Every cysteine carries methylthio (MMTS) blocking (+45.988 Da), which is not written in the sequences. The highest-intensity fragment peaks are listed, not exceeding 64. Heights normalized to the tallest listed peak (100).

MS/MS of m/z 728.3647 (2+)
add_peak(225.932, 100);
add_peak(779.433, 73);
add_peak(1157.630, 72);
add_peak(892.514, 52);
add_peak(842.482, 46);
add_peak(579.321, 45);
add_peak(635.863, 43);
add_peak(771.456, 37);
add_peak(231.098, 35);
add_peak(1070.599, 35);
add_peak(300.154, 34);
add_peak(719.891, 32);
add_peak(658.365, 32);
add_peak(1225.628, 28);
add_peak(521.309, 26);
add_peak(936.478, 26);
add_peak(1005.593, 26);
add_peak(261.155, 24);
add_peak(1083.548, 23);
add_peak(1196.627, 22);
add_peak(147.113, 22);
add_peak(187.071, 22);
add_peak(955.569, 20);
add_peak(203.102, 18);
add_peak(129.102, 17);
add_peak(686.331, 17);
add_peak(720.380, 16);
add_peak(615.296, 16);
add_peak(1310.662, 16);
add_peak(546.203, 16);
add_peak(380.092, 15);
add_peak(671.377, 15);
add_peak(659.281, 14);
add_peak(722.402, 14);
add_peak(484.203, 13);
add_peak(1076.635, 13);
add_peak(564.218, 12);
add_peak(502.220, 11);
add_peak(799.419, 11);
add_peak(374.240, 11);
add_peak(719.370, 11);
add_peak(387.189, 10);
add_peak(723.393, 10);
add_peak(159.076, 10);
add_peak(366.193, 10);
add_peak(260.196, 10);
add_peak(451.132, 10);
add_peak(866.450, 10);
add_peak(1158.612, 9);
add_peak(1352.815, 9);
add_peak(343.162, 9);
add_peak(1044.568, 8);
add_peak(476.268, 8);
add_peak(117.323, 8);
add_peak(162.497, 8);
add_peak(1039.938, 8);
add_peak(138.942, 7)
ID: TECALLGFVTDLK
Assignment confidence: very strong
Mods: only the fixed ones; Monoisotopic mass: 1454.7149 Da; Mass error: -0.1 ppm; Bonds covered: 9 of 12; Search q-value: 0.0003; Measured neutral mass: 1454.715 Da
Assigned peaks:
147.113  y1
260.196  y2
476.268  y4
722.402  y6
779.433  y7
892.514  y8
1005.593  y9
1076.635  y10
1225.628  y11
231.098  b2
380.092  b3
451.132  b4
564.218  b5
129.102  y1-H2O
546.203  b5-H2O
659.281  b6-H2O
203.102  a2
719.370  precursor-H2O^2

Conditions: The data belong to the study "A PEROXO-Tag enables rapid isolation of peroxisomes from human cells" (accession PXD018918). The biological source of the sample is Homo sapiens. Sample conditions: strain: HEK293T; material: whole-cell lysate; extract: none (whole-cell digest); pool: Control-PEROXO and HA-PEROXO cells combined, high pH fractionated. Proteins were subjected to digestion with trypsin. MS used: Q Exactive HF-X.